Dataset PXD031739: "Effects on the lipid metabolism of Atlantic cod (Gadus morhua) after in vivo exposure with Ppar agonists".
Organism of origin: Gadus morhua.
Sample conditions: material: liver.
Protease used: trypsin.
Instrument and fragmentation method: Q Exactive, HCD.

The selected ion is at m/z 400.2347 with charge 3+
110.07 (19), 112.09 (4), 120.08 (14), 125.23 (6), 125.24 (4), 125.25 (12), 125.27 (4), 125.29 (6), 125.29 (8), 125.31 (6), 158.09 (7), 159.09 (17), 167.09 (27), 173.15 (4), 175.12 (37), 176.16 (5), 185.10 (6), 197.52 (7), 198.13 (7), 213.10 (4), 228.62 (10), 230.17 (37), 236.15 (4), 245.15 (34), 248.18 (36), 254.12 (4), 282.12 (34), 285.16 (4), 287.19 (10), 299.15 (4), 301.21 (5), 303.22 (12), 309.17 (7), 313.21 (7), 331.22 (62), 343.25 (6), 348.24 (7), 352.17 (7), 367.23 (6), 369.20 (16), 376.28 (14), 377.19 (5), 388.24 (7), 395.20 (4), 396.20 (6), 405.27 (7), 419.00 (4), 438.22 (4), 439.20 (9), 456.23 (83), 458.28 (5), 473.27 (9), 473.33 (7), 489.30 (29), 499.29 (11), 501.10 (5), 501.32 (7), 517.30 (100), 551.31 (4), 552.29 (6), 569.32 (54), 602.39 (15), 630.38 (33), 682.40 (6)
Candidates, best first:
1. [TMT6plex]-TWLLSH[Carbamidomethyl]R	0.90
Mods: a TMT 6/10/11-plex tag on the N-terminus and carbamidomethylation on H6 | Formula: C52[13C]4H88N15[15N]O13 | Precursor error: +0.1 ppm | Cleavages seen: 6 of 6 | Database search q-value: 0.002 | Measured neutral mass: 1197.682 Da
Ions assigned:
110.07 H immonium
112.09 R-NH3 immonium
158.09 y1-NH3+
159.09 W immonium
175.12 y1+
185.10 y2++
228.62 y3++
230.17 cleaved tag
254.12 internal-SH[Carbamidomethyl]-CO
282.12 internal-SH[Carbamidomethyl]
285.16 y4++
303.22 a1+
331.22 b1+
352.17 y2-NH3+
369.20 y2+
377.19 internal-LSH[Carbamidomethyl]-H2O
395.20 internal-LSH[Carbamidomethyl]
438.22 y3-H2O+
439.20 y3-NH3+
456.23 y3+
489.30 a2+
499.29 b2-H2O+
517.30 b2+
551.31 y4-H2O+
552.29 y4-NH3+
569.32 y4+
602.39 a3+
630.38 b3+
682.40 y5+